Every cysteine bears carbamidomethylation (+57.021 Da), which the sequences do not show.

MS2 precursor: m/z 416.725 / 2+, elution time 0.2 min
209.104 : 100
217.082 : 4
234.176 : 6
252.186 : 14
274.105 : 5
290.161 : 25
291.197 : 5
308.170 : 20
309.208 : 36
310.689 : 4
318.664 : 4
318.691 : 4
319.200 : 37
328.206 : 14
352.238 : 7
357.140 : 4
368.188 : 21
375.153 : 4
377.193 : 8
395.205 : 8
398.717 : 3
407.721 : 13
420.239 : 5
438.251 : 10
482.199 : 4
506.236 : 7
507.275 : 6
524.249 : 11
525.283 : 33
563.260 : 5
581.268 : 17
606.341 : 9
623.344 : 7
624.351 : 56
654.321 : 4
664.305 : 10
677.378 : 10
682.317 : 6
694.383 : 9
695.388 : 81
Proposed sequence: HAVSEGTK(+4.03), 0.90
Modified residues: a SILAC label on K8
Chemical formula: C34H53[2H]4N11O13
Cleavages seen: 7 of 7
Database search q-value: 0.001
Neutral mass: 831.435 Da
Fragment ions:
mz,ion
209.104,b2
695.388,y7
624.351,y6
309.208,y3
525.283,y5
290.161,b3-H2O
308.170,b3
581.268,b6
252.186,y2
407.721,prec-H2O++
524.249,b5
677.378,y7-H2O
664.305,b7-H2O
438.251,y4
606.341,y6-H2O
377.193,b4-H2O
395.205,b4
506.236,b5-H2O
234.176,y2-H2O
682.317,b7
507.275,y5-H2O
274.105,int. SEG
291.197,y3-H2O
420.239,y4-H2O
563.260,b6-H2O
217.082,int. SE
375.153,int. SEGT
654.321,a7

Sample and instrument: The sample is from Homo sapiens. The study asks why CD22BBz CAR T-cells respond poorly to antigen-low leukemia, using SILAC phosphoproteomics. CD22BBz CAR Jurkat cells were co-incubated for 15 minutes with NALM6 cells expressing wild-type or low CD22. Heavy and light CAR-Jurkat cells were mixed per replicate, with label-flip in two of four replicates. Sample conditions: strain: Jurkat (CD22BBz CAR clone) co-incubated with NALM6; material: cells; time: 15 min co-incubation; extract: phosphopeptides (TiO2 and Fe-NTA enrichment); fraction: high pH fraction 6. Protein digestion was performed with trypsin. MS instrument: Q Exactive HF-X | fragmentation: HCD.